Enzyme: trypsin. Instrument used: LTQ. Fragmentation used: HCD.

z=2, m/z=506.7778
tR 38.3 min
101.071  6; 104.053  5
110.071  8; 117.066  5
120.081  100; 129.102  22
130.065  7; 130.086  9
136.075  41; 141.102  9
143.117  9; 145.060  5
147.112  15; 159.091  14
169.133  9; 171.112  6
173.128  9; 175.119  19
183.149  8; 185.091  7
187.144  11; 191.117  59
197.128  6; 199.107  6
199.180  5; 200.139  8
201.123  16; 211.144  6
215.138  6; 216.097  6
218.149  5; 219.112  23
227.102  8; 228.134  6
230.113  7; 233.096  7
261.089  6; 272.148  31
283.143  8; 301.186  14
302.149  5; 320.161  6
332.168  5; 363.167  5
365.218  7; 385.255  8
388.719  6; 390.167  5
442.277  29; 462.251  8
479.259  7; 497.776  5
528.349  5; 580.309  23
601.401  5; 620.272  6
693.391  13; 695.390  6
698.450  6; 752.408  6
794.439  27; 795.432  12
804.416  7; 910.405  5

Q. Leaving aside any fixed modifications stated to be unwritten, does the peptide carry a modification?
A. No reportable modification.

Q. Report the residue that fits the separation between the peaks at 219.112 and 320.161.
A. The spacing comes out at 101.049. That corresponds to threonine (T), residue mass 101.048.

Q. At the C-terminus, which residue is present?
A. Residue: lysine (K).

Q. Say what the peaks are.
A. 120.081: imm. F | 129.102: y1-18 | 130.086: y1-17 | 147.112: y1 | 187.144: internal-TL-28 | 191.117: a2 | 197.128: internal-TL-18 | 200.139: y2-18 | 201.123: y2-17 | 215.138: internal-TL | 216.097: internal-TN | 218.149: y2 | 219.112: b2 | 302.149: b3-18 | 320.161: b3 | 363.167: internal-TNF | 365.218: y3 | 388.719: y7-18^2 | 462.251: y8-18^2 | 479.259: y4 | 580.309: y5 | 693.391: y6 | 794.439: y7

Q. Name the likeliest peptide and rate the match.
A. AFTLTNFAK, 0.99

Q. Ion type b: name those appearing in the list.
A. b2 and b3.

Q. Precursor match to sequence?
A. Using the theoretical m/z of 506.7767, one obtains an error of +2.1 ppm.

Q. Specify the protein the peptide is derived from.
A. Elongation factor 2 (LOS1, Q9ASR1), residues 219 to 227 (shared; other genes: 5).

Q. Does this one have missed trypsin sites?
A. Zero missed sites.